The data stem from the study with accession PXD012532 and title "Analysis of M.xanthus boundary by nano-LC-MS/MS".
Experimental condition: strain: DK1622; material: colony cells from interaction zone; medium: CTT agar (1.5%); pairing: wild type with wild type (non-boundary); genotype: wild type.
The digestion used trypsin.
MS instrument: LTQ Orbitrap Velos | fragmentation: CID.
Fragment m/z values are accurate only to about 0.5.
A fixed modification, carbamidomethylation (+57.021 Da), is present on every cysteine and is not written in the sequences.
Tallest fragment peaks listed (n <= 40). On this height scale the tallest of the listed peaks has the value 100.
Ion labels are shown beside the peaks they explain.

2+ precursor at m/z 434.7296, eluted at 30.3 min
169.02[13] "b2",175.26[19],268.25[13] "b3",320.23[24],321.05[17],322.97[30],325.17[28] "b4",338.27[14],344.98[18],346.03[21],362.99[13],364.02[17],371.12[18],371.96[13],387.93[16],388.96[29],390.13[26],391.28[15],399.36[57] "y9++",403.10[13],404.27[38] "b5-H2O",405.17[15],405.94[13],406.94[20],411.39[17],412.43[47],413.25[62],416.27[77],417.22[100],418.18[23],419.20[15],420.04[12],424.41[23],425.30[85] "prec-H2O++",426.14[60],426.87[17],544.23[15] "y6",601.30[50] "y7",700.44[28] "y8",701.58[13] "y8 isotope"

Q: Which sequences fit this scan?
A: APVGPGGAKD (secure)

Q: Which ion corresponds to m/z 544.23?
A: It is y6 at m/z 544.23: the last 6 residues (PGGAKD), charge 1+.

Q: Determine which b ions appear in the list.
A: b2, b3 and b4.